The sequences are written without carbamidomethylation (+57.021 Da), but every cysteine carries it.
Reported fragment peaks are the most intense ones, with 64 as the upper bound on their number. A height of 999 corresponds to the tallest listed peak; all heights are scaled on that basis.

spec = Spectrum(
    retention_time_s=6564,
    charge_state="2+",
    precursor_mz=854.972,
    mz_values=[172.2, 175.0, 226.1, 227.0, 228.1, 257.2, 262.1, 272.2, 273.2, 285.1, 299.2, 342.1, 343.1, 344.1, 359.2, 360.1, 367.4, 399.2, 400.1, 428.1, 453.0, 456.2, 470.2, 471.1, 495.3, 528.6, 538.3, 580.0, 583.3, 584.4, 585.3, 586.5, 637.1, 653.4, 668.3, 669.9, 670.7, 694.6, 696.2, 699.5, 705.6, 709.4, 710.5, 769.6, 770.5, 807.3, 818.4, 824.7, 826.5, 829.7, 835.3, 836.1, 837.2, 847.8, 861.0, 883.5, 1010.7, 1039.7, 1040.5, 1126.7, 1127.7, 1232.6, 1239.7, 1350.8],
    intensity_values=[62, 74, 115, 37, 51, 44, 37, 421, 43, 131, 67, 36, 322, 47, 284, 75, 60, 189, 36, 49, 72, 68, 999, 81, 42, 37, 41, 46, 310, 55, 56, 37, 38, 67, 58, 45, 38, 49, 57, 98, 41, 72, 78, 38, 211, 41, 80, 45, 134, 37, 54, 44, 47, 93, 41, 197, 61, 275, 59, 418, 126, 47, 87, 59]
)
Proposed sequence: [Carbamyl]-GALNAISGVLANELAPR [fairly high]
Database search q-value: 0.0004
Observed mass: 1707.929 Da
Residues whose order the peaks leave open: G1-A2, G8-V9
Fragment ions:
b5: 470.2
y2: 272.2
y11: 1126.7
y3: 343.1
b6: 583.3
y10: 1039.7
y7: 770.5
y8: 883.5
b4: 399.2
b9: 826.5
b3: 285.1
y11 M+1: 1127.7
y6: 699.5
y12: 1239.7
b5 M+1: 471.1
y1: 175.0
b8-18: 709.4
y4: 456.2
b7-17: 653.4
b2: 172.2
b11: 1010.7
y10 M+1: 1040.5
y5: 585.3
b6 M+1: 584.4
a3: 257.2
y15^2: 769.6
b4 M+1: 400.1

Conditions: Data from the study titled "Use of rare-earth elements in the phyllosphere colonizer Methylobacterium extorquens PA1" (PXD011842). This one is from Methylorubrum extorquens PA1. The enzyme used for digestion was trypsin. For these measurements the instrument was Orbitrap Fusion and fragmentation was done by HCD. The fragment scans are low resolution (about ±0.5 m/z).